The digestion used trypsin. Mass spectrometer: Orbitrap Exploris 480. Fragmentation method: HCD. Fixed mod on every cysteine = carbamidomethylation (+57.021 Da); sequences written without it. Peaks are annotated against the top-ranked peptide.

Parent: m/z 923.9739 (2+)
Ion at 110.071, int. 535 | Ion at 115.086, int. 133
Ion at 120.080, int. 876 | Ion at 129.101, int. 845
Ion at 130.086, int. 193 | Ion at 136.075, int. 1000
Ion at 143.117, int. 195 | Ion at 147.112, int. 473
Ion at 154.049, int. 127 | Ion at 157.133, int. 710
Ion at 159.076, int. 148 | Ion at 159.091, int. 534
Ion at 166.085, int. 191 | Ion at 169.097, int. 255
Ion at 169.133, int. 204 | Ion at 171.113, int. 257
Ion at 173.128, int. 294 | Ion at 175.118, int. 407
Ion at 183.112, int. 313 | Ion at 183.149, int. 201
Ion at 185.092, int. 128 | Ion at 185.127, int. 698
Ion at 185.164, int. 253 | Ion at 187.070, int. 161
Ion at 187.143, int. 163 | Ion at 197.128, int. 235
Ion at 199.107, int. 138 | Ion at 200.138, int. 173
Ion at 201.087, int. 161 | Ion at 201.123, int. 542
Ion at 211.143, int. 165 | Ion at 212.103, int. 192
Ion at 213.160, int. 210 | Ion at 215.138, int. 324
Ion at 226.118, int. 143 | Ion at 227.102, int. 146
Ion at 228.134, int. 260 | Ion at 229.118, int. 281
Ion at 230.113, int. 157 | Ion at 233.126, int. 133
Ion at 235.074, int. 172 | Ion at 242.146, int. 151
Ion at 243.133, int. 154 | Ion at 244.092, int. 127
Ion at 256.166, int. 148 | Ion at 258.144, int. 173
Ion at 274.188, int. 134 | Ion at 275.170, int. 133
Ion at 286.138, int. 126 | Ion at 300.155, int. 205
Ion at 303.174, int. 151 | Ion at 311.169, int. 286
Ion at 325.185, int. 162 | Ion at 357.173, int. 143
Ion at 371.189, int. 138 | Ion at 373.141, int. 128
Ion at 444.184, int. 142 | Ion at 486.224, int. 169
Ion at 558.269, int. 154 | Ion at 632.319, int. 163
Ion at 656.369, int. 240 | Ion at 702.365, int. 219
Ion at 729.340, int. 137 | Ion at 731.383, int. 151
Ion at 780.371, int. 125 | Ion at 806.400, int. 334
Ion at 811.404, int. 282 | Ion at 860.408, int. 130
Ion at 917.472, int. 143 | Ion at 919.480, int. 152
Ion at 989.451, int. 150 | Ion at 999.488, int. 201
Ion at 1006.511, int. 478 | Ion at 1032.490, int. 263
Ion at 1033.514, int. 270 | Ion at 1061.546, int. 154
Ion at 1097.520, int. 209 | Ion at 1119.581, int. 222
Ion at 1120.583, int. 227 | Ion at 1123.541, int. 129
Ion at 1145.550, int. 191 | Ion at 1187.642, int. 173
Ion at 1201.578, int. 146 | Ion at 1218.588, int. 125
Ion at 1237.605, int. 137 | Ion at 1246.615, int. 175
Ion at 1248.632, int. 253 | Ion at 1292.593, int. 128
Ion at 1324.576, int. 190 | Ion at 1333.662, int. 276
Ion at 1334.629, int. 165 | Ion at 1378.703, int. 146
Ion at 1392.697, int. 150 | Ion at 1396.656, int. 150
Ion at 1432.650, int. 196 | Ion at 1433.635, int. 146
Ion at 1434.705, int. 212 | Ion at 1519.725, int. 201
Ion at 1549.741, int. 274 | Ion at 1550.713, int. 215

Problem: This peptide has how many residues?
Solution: It has 17 residues.

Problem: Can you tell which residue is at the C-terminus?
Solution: Lysine, i.e. K.

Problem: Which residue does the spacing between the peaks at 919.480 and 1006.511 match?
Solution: The match is serine (S): gap 87.031, residue mass 87.032.

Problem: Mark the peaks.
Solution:
129.101	y1-H2O+
157.133	a2+
185.127	b2+
159.091	immonium W
1006.511	y9+
147.112	y1+
806.400	y7+
1549.741	y14+
1248.632	y11+
1434.705	y13+
130.086	y1-NH3+
919.480	y8+

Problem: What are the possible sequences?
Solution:
- AIIDGEEISLSTGDWLK: 0.99
Likely also present: VTQWSTLDWVEEVQK/2 at m/z 924.47, with b2+ 201.123, y2+ 275.170, y5+ 632.319, y7+ 917.472, y8+ 1032.490, y11+ 1333.662, y12+ 1519.725